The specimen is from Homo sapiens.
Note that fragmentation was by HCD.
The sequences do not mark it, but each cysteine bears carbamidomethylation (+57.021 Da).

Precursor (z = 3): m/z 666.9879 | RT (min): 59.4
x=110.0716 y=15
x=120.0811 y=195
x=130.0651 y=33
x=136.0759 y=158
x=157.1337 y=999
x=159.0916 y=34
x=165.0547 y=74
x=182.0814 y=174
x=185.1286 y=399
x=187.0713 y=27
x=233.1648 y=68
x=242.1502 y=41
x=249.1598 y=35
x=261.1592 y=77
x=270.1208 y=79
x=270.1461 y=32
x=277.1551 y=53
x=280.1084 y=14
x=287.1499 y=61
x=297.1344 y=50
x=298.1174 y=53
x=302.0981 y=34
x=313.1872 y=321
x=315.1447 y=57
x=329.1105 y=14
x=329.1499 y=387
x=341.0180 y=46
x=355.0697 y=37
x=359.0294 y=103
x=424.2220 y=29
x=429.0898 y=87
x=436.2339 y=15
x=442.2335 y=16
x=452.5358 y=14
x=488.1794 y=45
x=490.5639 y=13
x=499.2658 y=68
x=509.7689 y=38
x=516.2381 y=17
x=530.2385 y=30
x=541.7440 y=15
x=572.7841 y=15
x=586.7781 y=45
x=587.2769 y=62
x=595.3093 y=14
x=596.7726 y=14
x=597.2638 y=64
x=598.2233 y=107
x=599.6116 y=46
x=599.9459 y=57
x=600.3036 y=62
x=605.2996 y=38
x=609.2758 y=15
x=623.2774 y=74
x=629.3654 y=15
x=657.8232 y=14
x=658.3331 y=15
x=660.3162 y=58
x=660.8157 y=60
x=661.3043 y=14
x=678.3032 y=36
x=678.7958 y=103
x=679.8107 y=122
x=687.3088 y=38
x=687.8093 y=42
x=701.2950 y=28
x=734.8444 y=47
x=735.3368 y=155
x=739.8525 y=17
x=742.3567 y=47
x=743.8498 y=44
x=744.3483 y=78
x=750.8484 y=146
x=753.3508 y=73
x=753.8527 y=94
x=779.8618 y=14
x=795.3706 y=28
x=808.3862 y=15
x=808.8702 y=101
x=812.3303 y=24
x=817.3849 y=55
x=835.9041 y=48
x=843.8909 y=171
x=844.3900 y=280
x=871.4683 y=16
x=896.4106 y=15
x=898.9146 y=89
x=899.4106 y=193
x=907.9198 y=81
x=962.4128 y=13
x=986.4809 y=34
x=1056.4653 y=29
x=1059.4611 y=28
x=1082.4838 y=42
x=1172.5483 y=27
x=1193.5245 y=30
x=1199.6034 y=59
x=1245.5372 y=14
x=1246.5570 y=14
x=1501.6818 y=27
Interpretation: AIQWGEDGRPFHYLFY
Confidence in the match: 99%
Elemental formula: C97H127N23O24; Theoretical neutral mass: 1997.9424 Da; Precursor mass error: -0.3 ppm; Bonds covered: 11 of 15; Residues whose order the peaks leave open: A1-I2, G5-E6, G8-R9, P10-F11
Fragment ions: 110.0716 (imm H); 120.0811 (imm F); 136.0759 (imm Y); 157.1337 (a_2); 159.0916 (imm W); 182.0814 (y_1); 185.1286 (b_2); 187.0713 (int GE); 233.1648 (int LF-CO); 242.1502 (int IQ); 249.1598 (int YL-CO); 261.1592 (int LF); 277.1551 (int YL); 287.1499 (int QW-CO); 302.0981 (int GED); 313.1872 (b_3); 315.1447 (int QW); 329.1499 (y_2); 424.2220 (y_3-H2O); 442.2335 (y_3); 488.1794 (int WGED); 499.2658 (b_4); 600.3036 (y_9^2); 605.2996 (y_4); 657.8232 (y_10^2); 658.3331 (int PFHYL); 742.3567 (y_5); 750.8484 (y_12^2); 835.9041 (b_14^2); 843.8909 (y_13^2); 844.3900 (y_13^2 M+1); 898.9146 (y_14-H2O^2); 899.4106 (y_14-NH3^2); 907.9198 (y_14^2); 986.4809 (y_7); 1199.6034 (y_9)